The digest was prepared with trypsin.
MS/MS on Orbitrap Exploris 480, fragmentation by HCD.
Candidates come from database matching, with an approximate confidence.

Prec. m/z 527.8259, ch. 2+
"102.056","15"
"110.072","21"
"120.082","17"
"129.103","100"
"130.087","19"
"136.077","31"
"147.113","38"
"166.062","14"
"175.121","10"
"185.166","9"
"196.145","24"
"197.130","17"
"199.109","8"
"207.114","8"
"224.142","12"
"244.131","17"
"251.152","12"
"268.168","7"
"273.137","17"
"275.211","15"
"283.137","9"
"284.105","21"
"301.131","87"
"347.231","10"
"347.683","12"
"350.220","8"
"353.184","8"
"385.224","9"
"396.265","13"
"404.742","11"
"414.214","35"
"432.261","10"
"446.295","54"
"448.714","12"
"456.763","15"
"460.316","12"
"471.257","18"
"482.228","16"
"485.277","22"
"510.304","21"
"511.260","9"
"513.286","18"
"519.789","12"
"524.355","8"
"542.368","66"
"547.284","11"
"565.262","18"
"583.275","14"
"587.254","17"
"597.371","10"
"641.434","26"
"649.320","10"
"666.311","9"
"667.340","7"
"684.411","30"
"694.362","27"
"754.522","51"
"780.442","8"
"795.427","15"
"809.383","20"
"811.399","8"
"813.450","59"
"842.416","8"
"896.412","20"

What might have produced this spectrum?
#1 YHLVPGLKK: 0.99

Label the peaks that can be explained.
110.072 H immonium, 129.103 y1-H2O, 130.087 y1-NH3, 136.077 Y immonium, 147.113 y1, 268.168 PGL internal, 273.137 a2, 275.211 y2, 301.131 b2, 350.220 HLV internal, 396.265 PGLK internal, 414.214 b3, 446.295 y8^2, 513.286 b4, 542.368 y5, 641.434 y6, 754.522 y7, 780.442 b7
Probable second peptide in the scan: SGVESHLSLK (2+), giving 244.131 b3, 347.231 y3, 460.316 y4, 597.371 y5, 684.411 y6, 813.450 y7